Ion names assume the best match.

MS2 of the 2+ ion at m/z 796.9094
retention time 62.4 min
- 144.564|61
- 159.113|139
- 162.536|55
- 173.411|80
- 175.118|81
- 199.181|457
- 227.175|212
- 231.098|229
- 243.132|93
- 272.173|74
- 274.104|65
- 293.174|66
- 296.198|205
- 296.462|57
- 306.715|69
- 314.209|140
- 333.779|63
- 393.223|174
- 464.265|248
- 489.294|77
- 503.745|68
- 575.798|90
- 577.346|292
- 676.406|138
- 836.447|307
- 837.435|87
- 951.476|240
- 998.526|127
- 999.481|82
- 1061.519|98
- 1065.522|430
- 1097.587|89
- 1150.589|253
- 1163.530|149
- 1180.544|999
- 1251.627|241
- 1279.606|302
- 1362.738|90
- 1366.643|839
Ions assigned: 175.118: y1+ +R; 393.223: y3+ +FA; 464.265: y4+ +A; 577.346: y5+ +L; 676.406: y6+ +V; 836.447: y7+ +C[Carbamidomethyl]; 951.476: y8+ +D; 1065.522: y9+ +N; 1180.544: y10+ +D; 1279.606: y11+ +V; 1366.643: y12+ +S; 227.175: b2+ +LL; 314.209: b3+ +S; 1163.530: y10-NH3+; 296.198: b3-H2O+; 199.181: a2+
Possible peptides:
* LLSVDNDC[Carbamidomethyl]VLAFAR - very high
Elemental formula: C69H113N19O22S; Theoretical neutral mass: 1591.8028 Da; Precursor mass error: +0.9 ppm; Backbone bonds with an ion: 11 of 13; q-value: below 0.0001; Organism: Ferrimicrobium acidiphilum; Neutral mass: 1591.804 Da

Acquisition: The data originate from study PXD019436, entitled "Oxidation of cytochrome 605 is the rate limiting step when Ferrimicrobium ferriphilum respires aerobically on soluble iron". The origin of the sample is Ferrimicrobium acidiphilum DSM 19497. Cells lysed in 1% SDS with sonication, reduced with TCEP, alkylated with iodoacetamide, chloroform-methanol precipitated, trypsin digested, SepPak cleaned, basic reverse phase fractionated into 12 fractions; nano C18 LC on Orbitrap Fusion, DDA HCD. Sample conditions: strain: DSM 19497; material: cells. Protein digestion was performed with trypsin. Data were collected with HCD fragmentation on Orbitrap Fusion.